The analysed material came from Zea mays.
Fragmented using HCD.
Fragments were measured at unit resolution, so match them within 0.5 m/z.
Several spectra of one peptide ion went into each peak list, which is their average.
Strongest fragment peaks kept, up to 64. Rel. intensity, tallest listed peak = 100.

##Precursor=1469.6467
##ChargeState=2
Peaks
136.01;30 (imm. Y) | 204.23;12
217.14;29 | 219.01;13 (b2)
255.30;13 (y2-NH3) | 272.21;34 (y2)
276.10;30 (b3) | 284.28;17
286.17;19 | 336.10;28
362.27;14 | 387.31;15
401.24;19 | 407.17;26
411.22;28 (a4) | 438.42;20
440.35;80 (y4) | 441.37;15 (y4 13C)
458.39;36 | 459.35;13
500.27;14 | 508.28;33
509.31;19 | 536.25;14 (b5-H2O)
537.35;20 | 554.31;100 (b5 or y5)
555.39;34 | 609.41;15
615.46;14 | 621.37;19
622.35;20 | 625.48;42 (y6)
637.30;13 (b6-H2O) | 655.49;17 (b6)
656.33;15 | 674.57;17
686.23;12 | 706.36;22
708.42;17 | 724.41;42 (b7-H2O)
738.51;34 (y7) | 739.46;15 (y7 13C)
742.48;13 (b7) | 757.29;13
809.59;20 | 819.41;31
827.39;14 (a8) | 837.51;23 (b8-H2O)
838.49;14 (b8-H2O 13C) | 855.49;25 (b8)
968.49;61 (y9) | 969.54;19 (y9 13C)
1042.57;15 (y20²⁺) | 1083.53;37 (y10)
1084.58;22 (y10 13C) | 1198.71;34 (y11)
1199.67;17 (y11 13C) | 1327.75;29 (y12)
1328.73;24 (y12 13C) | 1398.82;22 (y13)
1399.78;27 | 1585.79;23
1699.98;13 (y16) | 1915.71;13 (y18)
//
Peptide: FAGYDTSIPASEDDAAEDDTELANPAPR (high)
PTMs: none
Elemental formula: C124H184N32O51